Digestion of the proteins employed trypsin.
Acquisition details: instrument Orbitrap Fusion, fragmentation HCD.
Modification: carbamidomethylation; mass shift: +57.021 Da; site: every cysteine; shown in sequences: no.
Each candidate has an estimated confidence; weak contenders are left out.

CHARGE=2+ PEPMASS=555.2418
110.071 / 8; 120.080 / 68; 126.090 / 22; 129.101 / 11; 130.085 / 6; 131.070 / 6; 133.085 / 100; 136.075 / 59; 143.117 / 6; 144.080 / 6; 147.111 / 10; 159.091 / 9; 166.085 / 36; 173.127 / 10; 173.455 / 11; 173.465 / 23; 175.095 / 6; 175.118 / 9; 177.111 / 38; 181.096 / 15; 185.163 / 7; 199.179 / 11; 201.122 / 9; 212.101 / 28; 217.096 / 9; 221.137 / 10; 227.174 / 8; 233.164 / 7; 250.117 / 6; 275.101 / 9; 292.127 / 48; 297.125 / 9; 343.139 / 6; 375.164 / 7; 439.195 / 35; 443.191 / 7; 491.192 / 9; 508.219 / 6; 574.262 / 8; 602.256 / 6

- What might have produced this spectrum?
  YQFYPNMF
Match confidence: 0.99

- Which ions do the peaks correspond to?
  imm. F (120.080), imm. Y (136.075), y1 (166.085), internal PN (212.101), b2-NH3 (275.101), b2 (292.127), y2 (297.125), internal PNM (343.139), internal YPN (375.164), b3 (439.195), y4-NH3 (491.192), y4 (508.219), a4 (574.262), b4 (602.256)

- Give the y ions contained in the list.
  y1, y2 and y4.

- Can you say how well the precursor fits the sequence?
  With a calculated m/z of 555.2417, the error comes to +0.2 ppm.

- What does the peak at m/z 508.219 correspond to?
  That peak, m/z 508.219, is y4: the last 4 residues (PNMF), charge 1+.